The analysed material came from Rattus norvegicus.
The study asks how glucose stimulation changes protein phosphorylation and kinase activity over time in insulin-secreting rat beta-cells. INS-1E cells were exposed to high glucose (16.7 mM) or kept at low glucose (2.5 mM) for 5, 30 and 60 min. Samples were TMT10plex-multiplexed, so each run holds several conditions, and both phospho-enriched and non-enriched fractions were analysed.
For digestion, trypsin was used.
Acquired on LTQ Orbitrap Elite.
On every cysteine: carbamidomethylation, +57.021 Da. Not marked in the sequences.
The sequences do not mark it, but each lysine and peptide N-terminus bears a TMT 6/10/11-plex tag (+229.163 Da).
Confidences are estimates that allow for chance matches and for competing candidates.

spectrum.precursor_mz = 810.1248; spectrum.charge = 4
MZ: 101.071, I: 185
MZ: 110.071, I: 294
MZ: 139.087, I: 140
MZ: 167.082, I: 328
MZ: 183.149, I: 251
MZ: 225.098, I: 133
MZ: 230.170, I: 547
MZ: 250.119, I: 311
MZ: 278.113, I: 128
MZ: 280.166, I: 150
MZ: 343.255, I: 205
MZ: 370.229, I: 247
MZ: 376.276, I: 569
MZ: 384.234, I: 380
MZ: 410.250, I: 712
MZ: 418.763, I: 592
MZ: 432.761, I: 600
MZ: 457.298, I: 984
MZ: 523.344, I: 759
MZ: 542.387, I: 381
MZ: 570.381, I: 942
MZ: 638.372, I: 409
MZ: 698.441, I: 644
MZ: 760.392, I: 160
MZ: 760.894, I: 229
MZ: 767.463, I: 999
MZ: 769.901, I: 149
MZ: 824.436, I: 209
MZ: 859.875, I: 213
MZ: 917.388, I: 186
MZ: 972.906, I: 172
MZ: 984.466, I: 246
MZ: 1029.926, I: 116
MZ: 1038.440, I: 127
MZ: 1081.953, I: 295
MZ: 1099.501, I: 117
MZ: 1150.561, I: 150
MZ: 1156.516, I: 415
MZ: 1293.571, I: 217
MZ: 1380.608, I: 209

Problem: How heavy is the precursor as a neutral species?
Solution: Applying (m/z − 1.00728) × 4 yields 3236.470 Da.

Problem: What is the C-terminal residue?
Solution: K (lysine).

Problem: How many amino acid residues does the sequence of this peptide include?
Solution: Its length is 24 residues.

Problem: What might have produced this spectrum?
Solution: LNIQS(+79.97)PLSNQDNSHSHGDCGEDFK, probability 99%

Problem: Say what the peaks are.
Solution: 101.07 imm. Q | 110.07 imm. H | 225.10 int(SH) | 230.17 tag ion | 343.26 b1 | 376.28 y1 | 457.30 b2 | 523.34 y2 | 542.39 a3 | 570.38 b3 | 638.37 y3 | 698.44 b4 | 767.46 b5-H3PO4 | 824.44 y5 | 859.88 y13++ | 917.39 y14++ | 972.91 y15-NH3++ | 984.47 y6 | 1029.93 y16-NH3++ | 1038.44 y16++ | 1081.95 y17++ | 1099.50 y7 | 1156.52 y8 | 1293.57 y9 | 1380.61 y10

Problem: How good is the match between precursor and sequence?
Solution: We calculate m/z 810.1223, so the error is +3.1 ppm.

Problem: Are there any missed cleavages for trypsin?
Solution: No missed cleavages.

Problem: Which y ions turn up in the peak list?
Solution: y1, y2, y3, y5, y6, y7, y8, y9, y10, y13, y14, y16 and y17.